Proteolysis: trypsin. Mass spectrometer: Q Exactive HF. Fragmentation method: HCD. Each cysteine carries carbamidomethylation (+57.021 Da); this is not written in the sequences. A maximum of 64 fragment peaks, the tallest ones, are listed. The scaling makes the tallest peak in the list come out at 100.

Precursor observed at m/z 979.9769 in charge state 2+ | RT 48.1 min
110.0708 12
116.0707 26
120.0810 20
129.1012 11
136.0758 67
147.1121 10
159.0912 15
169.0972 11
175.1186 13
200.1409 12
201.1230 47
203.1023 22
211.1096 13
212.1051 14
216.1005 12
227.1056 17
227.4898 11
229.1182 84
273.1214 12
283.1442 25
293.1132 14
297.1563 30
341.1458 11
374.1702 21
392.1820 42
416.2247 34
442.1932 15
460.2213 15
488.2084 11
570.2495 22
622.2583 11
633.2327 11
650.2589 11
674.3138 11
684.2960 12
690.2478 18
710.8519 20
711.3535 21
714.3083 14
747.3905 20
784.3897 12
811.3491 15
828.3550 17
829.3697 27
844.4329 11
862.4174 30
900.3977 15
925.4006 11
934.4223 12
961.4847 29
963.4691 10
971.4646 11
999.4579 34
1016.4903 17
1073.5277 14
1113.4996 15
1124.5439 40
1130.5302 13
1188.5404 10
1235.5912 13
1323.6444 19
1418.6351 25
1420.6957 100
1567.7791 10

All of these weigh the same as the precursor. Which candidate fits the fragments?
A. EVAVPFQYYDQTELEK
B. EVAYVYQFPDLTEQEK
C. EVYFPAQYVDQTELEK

EVYFPAQYVDQTELEK, option C.

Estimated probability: 99%
Ion assignments: 147.1121 y(1); 747.3905 y(6); 862.4174 y(7); 961.4847 y(8); 1124.5439 y(9); 1323.6444 y(11); 1420.6957 y(12); 710.8519 y(12)++; 1567.7791 y(13); 784.3897 y(13)++; 229.1182 b(2); 392.1820 b(3); 129.1012 y(1)-H2O; 1235.5912 y(10)-NH3; 211.1096 b(2)-H2O; 374.1702 b(3)-H2O; 201.1230 a(2); 971.4646 prec-NH3++; 169.0972 internal PA; 297.1563 internal PAQ; 460.2213 internal PAQY; 674.3138 internal PAQYVD; 120.0810 imm(F); 136.0758 imm(Y); 711.3535 y(12)++ iso1